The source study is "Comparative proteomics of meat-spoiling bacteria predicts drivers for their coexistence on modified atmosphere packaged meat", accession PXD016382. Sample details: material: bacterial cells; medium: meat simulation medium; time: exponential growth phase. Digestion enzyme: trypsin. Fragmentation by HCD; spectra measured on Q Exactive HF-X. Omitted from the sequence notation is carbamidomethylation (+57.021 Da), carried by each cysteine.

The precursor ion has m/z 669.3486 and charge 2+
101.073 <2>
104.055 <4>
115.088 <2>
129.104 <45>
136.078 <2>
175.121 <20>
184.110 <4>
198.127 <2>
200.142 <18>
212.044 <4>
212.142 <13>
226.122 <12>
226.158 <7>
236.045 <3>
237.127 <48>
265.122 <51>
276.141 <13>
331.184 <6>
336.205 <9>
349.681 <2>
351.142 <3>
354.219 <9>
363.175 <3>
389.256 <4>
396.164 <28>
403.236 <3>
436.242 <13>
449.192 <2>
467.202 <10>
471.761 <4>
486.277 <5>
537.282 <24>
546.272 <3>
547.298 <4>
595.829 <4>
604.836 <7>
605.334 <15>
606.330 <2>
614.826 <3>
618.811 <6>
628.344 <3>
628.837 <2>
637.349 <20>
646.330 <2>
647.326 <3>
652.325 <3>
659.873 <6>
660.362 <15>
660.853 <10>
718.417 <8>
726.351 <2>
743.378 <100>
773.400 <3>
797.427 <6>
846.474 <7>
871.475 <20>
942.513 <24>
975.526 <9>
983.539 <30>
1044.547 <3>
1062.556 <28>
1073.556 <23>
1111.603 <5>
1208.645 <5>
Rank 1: M[+15.9949]KSEQISETIR (0.99)
Chemical formula: C54H96N16O21S
Calculated mass: 1336.6657 Da
Precursor error: +12.7 ppm
Backbone bonds with an ion: 8 of 10
Species: Carnobacterium maltaromaticum
Precursor neutral mass: 1336.683 Da
Order taken from the database: S7-E8, T9-I10
Assignments:
mz,ion
1062.556,y9
175.121,y1
637.349,precursor-64^2+
605.334,y5
276.141,b2
212.142,b2-64
975.526,y8
718.417,y6
846.474,y7
389.256,y3
104.055,imm. M
595.829,y10^2+
363.175,b3
1044.547,y9-18
101.073,imm. Q